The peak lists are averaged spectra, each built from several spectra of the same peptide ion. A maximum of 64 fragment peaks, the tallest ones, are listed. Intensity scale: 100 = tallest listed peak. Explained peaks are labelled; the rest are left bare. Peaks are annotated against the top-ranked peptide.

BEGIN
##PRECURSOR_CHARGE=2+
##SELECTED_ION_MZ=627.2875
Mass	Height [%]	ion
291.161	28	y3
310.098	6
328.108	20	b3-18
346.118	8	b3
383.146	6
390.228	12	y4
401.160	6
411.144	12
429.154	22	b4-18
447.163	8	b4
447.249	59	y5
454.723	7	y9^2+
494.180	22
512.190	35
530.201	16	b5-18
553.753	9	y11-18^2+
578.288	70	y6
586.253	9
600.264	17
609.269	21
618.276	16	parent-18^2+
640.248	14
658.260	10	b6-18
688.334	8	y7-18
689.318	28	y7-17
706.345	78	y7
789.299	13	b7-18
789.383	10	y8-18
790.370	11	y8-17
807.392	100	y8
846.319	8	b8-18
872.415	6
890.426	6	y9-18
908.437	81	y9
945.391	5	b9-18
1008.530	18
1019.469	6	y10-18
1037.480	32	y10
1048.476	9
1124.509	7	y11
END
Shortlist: {"ESETTQMGVGSK": "99%"}
Modifications: none
Chemical formula: C49H84N14O22S
Intensity explained: 79%
Cleavages seen: 9 of 11
Order not shown by the fragments: G10-K12

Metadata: Sample origin: Zea mays. These are CID spectra.